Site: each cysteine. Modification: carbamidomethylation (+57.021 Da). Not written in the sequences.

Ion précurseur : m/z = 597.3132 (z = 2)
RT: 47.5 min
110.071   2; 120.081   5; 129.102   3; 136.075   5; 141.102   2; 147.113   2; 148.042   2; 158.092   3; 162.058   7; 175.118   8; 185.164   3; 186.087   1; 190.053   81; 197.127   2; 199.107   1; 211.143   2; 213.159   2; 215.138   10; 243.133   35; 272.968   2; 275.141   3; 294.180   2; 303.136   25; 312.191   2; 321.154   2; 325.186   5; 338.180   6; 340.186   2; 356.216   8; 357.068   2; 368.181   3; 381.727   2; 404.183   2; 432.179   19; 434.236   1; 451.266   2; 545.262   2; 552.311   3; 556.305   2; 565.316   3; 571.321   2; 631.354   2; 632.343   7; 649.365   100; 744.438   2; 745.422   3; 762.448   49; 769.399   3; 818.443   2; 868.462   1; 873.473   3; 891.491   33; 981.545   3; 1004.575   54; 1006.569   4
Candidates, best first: {"[Acetyl]-M[Oxidation]LELPTIYR": "99%"}
Modifications: acetylation on the N-terminus and oxidation on M1 | Theoretical neutral mass: 1192.6162 Da | Precursor mass error: -3.6 ppm | Matched intensity: 92% | Protein: CST complex subunit STN1 (STN1, Q9H668) | Protein positions: 167-175 | Species: Homo sapiens
Fragment matches:
- Imm-Y, 136.075
- y1-NH3, 158.092
- a1, 162.058
- y1, 175.118
- b1, 190.053
- TI-H2O internal, 197.127
- PT internal, 199.107
- LP internal, 211.143
- TI internal, 215.138
- LE internal, 243.133
- a2, 275.141
- LPT-H2O internal, 294.180
- b2, 303.136
- LPT internal, 312.191
- y2-NH3, 321.154
- y5++, 325.186
- y2, 338.180
- ELP internal, 340.186
- LEL internal, 356.216
- b3-CH4SO, 368.181
- y6++, 381.727
- a3, 404.183
- b3, 432.179
- y3-NH3, 434.236
- y3, 451.266
- b4, 545.262
- y4, 552.311
- parent-CH4SO++, 565.316
- y5-H2O, 631.354
- y5-NH3, 632.343
- y5, 649.365
- y6-H2O, 744.438
- y6-NH3, 745.422
- y6, 762.448
- y7-H2O, 873.473
- y7, 891.491
- y8, 1004.575

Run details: This one is from Homo sapiens. Digest: trypsin. The fragments were produced by HCD.